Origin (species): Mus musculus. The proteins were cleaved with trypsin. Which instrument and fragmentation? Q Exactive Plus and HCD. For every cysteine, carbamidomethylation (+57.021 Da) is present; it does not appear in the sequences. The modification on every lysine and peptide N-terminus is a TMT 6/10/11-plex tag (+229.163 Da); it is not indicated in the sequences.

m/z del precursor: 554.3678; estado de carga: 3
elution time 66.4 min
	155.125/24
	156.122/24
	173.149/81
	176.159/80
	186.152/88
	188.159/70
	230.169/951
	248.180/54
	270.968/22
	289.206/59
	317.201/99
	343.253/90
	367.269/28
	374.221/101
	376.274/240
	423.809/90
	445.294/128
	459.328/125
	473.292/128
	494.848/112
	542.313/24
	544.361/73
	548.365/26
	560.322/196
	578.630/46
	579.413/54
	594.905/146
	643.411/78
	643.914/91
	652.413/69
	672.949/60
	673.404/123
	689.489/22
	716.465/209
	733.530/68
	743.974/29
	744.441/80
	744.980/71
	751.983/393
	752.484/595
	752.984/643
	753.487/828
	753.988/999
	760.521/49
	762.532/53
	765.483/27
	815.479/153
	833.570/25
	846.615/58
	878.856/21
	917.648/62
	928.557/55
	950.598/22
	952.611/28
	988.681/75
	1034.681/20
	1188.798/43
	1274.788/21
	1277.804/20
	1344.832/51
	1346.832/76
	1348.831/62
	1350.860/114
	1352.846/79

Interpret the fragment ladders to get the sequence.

Converting the precursor at m/z 554.3678 (3+) to neutral mass gives 1660.082 Da.

From a start of water plus a proton (19.018), the y ions read from the C-terminal end:
y1 376.274: +357.256 = K(+229.16)
y2 733.530: +357.256 = K(+229.16)
y3 846.615: +113.085 = L/I
y4 917.648: +71.033 = A
y5 988.681: +71.033 = A
y7 1188.798: +200.117 = a gap consistent with L/I + S, or T + V
From the last y ion to the intact peptide (MH+): 472.29 = a gap consistent with R + S, after taking off the terminal +229.16

Series: b; read from: N-terminus; start: a proton (1.007):
b1 317.201: +316.194 = S with the terminal +229.16
b2 374.221: +57.020 = G
b3 473.292: +99.071 = V
b4 560.322: +87.030 = S
b5 673.404: +113.082 = L/I
b6 744.441: +71.037 = A
b7 815.479: +71.038 = A
b8 928.557: +113.078 = L/I
The gap from the last b ion to the whole peptide (MH+, less water) is 714.52, which corresponds to perhaps K(+229.16) + K(+229.16)

The matching sequence is SGVSLAALKK, which has a calculated mass of 1660.086 Da. Note that the steps do not separate L from I.

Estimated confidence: 0.99
Annotation: 376.274 = y1, 733.530 = y2, 367.269 = y2^2, 846.615 = y3, 423.809 = y3^2, 917.648 = y4, 459.328 = y4^2, 988.681 = y5, 494.848 = y5^2, 1188.798 = y7, 594.905 = y7^2, 672.949 = y9^2, 317.201 = b1, 374.221 = b2, 473.292 = b3, 560.322 = b4, 673.404 = b5, 744.441 = b6, 815.479 = b7, 928.557 = b8, 643.411 = b9^2, 542.313 = b4-H2O, 289.206 = a1, 445.294 = a3, 548.365 = p-H2O^3, 230.169 = whole tag, 643.914 = b9^2 isotope